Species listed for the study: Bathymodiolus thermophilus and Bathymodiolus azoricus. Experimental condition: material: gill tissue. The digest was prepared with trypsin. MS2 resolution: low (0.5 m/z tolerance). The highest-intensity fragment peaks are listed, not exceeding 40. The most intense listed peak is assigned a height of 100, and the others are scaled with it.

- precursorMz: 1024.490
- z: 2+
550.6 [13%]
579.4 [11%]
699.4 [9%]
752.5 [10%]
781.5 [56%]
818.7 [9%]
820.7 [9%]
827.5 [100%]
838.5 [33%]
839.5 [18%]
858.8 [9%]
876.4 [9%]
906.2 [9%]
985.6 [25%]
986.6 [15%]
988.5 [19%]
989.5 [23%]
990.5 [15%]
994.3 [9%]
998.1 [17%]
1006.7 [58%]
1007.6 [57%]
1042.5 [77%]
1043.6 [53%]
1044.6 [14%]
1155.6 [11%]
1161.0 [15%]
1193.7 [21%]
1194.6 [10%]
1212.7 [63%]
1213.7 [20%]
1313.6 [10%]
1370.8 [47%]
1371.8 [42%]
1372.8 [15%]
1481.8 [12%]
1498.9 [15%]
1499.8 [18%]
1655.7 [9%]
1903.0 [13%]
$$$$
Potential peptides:
* NSNSFQGTGIGFSATFDAVK - good
Modified residues: none
Elemental formula: C90H134N24O31
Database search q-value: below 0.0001
Neutral mass: 2046.965 Da
Fragment assignments: y5 = 579.4, y8 = 838.5, y9 = 985.6, y10 = 1042.5, y11 = 1155.6, y12 = 1212.7, y13 = 1313.6, y14 = 1370.8, y15 = 1498.9, b5 = 550.6, b10 = 1006.7, y15-NH3 = 1481.8, b9-NH3 = 876.4, b10-H2O = 988.5, b10-NH3 = 989.5, b12-NH3 = 1193.7, y8+i = 839.5, y9+i = 986.6, b10-NH3+i = 990.5, y10+i = 1043.6, b12-NH3+i = 1194.6, y12+i = 1213.7, y14+i = 1371.8